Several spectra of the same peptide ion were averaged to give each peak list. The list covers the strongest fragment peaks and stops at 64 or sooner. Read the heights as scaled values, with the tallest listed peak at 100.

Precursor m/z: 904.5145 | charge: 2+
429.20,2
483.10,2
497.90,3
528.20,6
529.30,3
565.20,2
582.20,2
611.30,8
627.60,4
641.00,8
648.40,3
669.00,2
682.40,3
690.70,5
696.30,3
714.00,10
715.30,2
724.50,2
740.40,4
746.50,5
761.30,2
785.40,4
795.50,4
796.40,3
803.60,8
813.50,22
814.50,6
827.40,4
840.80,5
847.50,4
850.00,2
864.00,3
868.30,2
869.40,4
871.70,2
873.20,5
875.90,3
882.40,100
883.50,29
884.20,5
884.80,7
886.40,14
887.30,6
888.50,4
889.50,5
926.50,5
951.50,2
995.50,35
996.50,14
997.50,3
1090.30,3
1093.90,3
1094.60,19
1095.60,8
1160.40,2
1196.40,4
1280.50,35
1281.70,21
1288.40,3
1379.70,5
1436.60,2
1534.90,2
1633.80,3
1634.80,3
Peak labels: y7 (882.40), y8 (995.50), y10 (1280.50), y7 isotope (883.50), b7 (813.50), y10 isotope (1281.70), y9 (1094.60), y8 isotope (996.50), y9 isotope (1095.60), y10 2+ (641.00), y13 2+ (803.60), b5 (528.20), b7 isotope (814.50), b8 (926.50), y11 (1379.70), y6 (785.40), b14 isotope (1634.80), b14 (1633.80), y5 (648.40), b6-H2O (696.30), b5 isotope (529.30), b13 (1534.90), b4 (429.20)
Putative peptide: SDILVWVLPHQFVVR
Reliability: almost certain
Modified residues: none
Elemental formula: C87H134N22O20
Theoretical neutral mass: 1807.0145 Da
Intensity explained: 68%
Species: Schizosaccharomyces pombe
Stretches of unproven order: S1-D2, Q11-V13

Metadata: The sample comes from Schizosaccharomyces pombe. The spectra were recorded with CID fragmentation. MS2 resolution: low (0.5 m/z tolerance).